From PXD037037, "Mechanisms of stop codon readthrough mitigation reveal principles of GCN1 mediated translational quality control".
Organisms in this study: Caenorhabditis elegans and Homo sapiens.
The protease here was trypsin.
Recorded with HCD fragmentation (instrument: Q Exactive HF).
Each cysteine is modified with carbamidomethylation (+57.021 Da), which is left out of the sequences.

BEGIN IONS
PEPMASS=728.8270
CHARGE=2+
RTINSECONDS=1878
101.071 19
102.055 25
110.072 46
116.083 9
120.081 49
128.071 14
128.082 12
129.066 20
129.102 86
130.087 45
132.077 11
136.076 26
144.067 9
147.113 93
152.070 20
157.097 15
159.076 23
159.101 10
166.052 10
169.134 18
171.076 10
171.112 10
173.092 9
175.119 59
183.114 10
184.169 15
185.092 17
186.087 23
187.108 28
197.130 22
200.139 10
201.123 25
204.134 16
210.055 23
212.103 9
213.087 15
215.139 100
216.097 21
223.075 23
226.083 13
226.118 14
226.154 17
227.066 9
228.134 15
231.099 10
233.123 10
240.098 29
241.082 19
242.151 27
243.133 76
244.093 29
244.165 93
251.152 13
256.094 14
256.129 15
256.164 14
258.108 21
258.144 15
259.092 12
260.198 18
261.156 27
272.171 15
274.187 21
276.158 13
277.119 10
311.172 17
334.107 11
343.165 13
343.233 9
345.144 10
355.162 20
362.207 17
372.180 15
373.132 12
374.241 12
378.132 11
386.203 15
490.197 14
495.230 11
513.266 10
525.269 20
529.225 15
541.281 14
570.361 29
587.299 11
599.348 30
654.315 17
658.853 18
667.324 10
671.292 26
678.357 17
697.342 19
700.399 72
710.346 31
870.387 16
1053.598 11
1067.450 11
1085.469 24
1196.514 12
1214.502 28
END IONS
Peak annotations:
147.113  y1
261.156  y2
362.207  y3
525.269  y4
654.315  y5
870.387  y7
1085.469  y9
1214.502  y10
243.133  b2
372.180  b3
1196.514  b10
129.102  y1-H2O
130.087  y1-NH3
1067.450  y9-H2O
215.139  a2
345.144  internal ENT
102.055  immonium E
136.076  immonium Y
First choice: IEENTSEEYTNK (prob. 99%)
PTMs: none; Molecular formula: C60H93N15O27; Monoisotopic mass: 1455.6365 Da; Error: +2.0 ppm; Explained intensity: 29%; Taxon: Caenorhabditis elegans; Stretches of unproven order: I1-E2, N4-T5, S6-E7